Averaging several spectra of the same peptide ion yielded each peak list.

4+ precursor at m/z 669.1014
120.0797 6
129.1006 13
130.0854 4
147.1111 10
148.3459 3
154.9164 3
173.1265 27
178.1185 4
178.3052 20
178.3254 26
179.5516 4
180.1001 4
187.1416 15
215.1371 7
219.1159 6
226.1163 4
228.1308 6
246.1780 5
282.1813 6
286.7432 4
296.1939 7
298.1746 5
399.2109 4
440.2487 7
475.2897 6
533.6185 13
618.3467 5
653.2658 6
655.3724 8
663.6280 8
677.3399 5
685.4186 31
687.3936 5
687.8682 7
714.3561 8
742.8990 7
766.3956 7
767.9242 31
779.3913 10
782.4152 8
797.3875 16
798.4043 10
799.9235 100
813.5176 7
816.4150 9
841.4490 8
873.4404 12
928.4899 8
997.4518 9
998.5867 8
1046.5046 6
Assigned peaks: y1 +K 147.1111, y2 +V 246.1780, y5 +SAA 475.2897, y7 +PI 685.4186, y8 +K 813.5176, y10 +NA 998.5867, y15++ 799.9235, y15+++ 533.6185, y16++ +M[Oxidation] 873.4404, b7 714.3561, b9 +TL 928.4899, y1-H2O 129.1006, y1-NH3 130.0854, y15-CH4SO++ 767.9242, y16-CH4SO++ 841.4490, b3-H2O 296.1939, b8-H2O 797.3875, a2 173.1265, int(TL-CO) 187.1416, int(TL) 215.1371, int(PQ) 226.1163, int(IN) 228.1308, int(PIS) 298.1746, int(PISAA) 440.2487, b8-H2O isotope 798.4043
Ranking:
- LSLGDLDTLM[Oxidation]PQDM[Oxidation]INAKPISAAVK, strong
Modifications: oxidation on M10 and oxidation on M14 | Molecular formula: C115H197N29O39S2 | Matched intensity: 66% | Bonds covered: 9 of 24 | Organism: Escherichia coli

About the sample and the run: Sample origin: Escherichia coli. Fragmentation | HCD.